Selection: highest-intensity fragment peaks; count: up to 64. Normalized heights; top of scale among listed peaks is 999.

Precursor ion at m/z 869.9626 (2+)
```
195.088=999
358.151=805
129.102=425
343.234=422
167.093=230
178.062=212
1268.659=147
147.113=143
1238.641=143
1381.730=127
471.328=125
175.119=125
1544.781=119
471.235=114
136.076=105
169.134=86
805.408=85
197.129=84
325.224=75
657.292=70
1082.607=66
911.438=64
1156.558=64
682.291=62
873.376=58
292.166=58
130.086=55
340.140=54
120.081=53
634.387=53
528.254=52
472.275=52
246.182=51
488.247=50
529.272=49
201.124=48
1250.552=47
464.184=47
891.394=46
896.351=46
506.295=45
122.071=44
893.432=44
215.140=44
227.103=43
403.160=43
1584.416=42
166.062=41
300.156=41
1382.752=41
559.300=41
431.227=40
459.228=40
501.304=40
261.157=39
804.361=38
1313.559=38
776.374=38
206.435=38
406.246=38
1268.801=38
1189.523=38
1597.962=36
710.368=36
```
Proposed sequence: GHYLGEFSITYKPVK
Match probability: 99%
Modified residues: none; Calculated mass: 1737.9090 Da; Share of listed intensity explained: 67%; Protein: Small ribosomal subunit protein uS19 (RPS15, P62841); Protein's organism: Homo sapiens; Measured neutral mass: 1737.911 Da
Peaks accounted for:
120.081 → imm(F)
129.102 → y1-H2O
130.086 → y1-NH3
136.076 → imm(Y)
147.113 → y1
167.093 → a2
169.134 → internal PV-CO
195.088 → b2
197.129 → internal PV
201.124 → internal SI
215.140 → internal IT
246.182 → y2
292.166 → internal YK
300.156 → internal LGE
325.224 → y3-H2O
340.140 → b3-H2O
343.234 → y3
358.151 → b3
471.235 → b4
471.328 → y4
506.295 → internal ITYK
528.254 → b5
634.387 → y5
657.292 → b6
776.374 → a7
804.361 → b7
873.376 → b8-H2O
891.394 → b8
1082.607 → y9

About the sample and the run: Material from Homo sapiens was analysed. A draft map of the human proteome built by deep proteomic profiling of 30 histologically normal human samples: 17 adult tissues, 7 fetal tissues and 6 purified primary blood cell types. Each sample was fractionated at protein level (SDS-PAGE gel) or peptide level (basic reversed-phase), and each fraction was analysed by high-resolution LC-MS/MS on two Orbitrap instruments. The sample: clinical group: histologically normal; time: fetal; material: liver; extract: basic reversed-phase peptide fractionation; method: basic reversed-phase fractionation, LTQ Orbitrap Elite; fraction: 30. The technique used to fragment the peptides was HCD.